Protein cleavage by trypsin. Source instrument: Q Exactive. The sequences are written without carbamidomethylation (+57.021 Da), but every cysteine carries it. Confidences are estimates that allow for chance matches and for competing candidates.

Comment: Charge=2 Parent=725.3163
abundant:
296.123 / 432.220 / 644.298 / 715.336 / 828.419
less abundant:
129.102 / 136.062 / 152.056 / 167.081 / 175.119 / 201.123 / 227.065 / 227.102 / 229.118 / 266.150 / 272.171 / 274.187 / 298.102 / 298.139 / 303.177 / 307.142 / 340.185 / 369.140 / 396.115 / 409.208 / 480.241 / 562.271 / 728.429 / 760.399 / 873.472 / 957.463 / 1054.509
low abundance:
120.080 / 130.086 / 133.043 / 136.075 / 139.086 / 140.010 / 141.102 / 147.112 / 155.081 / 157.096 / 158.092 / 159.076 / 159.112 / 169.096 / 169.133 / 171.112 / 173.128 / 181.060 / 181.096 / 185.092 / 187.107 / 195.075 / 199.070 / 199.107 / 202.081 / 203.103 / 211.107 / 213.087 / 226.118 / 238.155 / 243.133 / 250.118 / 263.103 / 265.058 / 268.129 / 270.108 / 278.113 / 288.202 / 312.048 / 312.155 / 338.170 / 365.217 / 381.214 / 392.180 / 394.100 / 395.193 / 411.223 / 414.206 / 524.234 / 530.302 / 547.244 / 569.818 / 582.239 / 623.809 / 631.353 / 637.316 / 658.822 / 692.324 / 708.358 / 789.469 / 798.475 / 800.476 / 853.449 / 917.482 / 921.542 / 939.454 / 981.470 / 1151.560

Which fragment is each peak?
175.119 → y1
303.177 → y3
432.220 → y4
547.244 → y5
644.298 → y6
715.336 → y7
828.419 → y8
957.463 → y9
1054.509 → y10
229.118 → b2
396.115 → b3
158.092 → y1-NH3
414.206 → y4-H2O
939.454 → y9-H2O
562.271 → y11-H3PO4²⁺
211.107 → b2-H2O
298.139 → b3-H3PO4
395.193 → b4-H3PO4
524.234 → b5-H3PO4
637.316 → b6-H3PO4
708.358 → b7-H3PO4
201.123 → a2
141.102 → int AP-CO
169.096 → int AP
185.092 → int PD-CO
199.107 → int PE-CO
213.087 → int PD
227.102 → int PE
243.133 → int EL
265.058 → int S[+79.9663]P
340.185 → int PEL
394.100 → int S[+79.9663]PE
411.223 → int PELA

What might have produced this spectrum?
DLS[+79.9663]PELAPDEGAR
Confidence: firm, 99%

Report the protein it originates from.
Bromo adjacent homology domain-containing 1 protein (Bahd1, Q497V6), residues 180 to 192.